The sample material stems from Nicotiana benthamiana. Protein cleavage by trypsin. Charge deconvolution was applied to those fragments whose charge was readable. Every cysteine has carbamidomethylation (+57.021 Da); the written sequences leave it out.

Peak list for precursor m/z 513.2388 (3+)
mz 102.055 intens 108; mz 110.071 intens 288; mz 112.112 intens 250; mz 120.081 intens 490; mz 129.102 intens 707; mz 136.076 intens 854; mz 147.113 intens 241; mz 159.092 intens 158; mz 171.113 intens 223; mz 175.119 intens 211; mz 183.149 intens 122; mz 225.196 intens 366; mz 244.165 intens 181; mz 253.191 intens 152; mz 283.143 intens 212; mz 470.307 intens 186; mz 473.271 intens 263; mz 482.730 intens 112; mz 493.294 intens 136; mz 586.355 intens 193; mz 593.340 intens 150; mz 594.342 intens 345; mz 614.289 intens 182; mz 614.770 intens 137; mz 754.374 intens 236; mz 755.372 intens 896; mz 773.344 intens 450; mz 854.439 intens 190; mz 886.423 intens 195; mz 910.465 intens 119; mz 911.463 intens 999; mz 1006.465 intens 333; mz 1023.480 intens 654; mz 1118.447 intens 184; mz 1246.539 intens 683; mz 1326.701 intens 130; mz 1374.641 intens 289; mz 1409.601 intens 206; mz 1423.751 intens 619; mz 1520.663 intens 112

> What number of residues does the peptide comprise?
It contains 13 residues.

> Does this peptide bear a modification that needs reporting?
Negative.

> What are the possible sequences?
#1 YFGFHDDGEPVVR (prob. 0.99)

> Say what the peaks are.
imm E (102.055), imm H (110.071), imm F (120.081), imm Y (136.076), y(1) (175.119), a(2) (283.143), y(4) (470.307), y(11)++ (614.289), y(7)-NH3 (754.374), y(8) (886.423), y(9)-NH3 (1006.465), y(9) (1023.480), y(12) (1374.641)

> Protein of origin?
Phytochrome A-associated F-box protein (LOC104228791, A0A1U7WI63, Nicotiana sylvestris), residues 301 to 313; the same sequence is also encoded elsewhere (other genes: 2).

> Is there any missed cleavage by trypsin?
The peptide contains none.

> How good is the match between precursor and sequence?
The error is -3.4 ppm relative to the theoretical m/z of 513.2405.